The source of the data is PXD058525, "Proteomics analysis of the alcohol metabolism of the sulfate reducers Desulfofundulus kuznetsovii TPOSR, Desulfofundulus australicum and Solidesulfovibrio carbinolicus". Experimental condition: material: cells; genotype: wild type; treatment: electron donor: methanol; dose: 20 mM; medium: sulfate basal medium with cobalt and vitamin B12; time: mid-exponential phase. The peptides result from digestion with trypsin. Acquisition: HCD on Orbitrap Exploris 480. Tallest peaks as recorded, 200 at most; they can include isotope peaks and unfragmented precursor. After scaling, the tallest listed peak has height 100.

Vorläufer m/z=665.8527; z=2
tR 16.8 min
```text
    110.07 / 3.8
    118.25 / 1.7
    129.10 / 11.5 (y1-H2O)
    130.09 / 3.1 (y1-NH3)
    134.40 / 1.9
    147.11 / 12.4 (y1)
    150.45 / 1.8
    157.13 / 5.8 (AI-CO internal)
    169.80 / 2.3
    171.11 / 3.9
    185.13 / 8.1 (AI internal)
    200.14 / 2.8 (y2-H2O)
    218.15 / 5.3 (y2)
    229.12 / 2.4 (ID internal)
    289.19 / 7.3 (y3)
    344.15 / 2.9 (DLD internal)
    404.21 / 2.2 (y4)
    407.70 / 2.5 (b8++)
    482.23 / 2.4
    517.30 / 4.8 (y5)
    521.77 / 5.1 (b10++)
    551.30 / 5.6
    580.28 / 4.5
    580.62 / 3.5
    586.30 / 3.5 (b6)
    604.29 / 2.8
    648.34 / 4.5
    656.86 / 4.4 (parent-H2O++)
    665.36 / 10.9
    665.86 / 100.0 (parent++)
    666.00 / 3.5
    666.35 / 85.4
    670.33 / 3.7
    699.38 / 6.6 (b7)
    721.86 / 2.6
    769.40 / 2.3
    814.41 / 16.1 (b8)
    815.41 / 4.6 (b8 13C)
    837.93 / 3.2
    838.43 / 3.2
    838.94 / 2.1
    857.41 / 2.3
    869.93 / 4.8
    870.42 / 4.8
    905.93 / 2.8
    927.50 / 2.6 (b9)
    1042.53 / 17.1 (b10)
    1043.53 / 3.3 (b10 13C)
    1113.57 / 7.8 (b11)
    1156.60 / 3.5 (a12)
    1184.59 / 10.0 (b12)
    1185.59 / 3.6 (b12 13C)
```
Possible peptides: {"GRETAAIDLDAAK": "almost certain, 99%"}
PTMs: none
Formula: C55H95N17O21
Intensity explained: 60%
Backbone bonds with an ion: 7 of 12
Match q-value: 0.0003
Stretches of unproven order: G1-A6